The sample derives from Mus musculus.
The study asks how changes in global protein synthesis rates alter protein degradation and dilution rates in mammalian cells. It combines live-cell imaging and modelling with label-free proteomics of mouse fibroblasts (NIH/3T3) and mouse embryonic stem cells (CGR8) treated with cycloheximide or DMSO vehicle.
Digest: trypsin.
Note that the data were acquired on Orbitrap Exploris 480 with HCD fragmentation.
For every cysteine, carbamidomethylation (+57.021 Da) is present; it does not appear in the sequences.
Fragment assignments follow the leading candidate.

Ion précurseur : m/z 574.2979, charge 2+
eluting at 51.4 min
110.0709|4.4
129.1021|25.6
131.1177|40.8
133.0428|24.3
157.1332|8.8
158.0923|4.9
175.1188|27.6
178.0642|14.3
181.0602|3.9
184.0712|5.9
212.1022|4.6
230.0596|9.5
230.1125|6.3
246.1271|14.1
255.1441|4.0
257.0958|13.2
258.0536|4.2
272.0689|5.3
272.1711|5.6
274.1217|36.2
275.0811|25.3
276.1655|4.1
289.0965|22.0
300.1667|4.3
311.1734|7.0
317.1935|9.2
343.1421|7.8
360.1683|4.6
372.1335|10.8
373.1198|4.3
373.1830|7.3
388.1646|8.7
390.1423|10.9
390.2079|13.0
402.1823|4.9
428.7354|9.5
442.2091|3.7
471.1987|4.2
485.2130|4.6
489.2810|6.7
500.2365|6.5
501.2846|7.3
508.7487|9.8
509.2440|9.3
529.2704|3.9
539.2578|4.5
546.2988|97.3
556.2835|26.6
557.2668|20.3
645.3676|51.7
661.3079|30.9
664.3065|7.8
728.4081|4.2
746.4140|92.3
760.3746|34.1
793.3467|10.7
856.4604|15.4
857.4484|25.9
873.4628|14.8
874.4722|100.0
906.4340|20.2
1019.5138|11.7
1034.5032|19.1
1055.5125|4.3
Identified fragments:
y1 +R	175.1188
y2 +T	276.1655
y3 +N	390.2079
y4 +V	489.2810
y5 +G	546.2988
y6 +V	645.3676
y7 +T	746.4140
y8 +Q	874.4722
y9 +C	1034.5032
b2 +IC	274.1217
b3 +Q	402.1823
y1-NH3	158.0923
y3-NH3	373.1830
y5-NH3	529.2704
y7-H2O	728.4081
y8-H2O	856.4604
y8-NH3	857.4484
y8-H2O++	428.7354
y9-H2O++	508.7487
y9-NH3++	509.2440
b4-H2O	485.2130
a2	246.1271
int(QT-H2O)	212.1022
int(QT)	230.1125
int(CQ)	289.0965
int(CQT-H2O)	372.1335
int(CQT)	390.1423
imm. C(cam)	133.0428
Assignment: ICQTVGVNTR
Posterior probability: 0.99
Formula: C46H82N16O16S | Mass error: -0.3 ppm | Bond coverage: 9 of 9 | From protein: Tubulin-specific chaperone D (Tbcd, Q8BYA0) | Position in protein: 827-836 | Precursor neutral mass: 1146.581 Da | Residues whose order the peaks leave open: none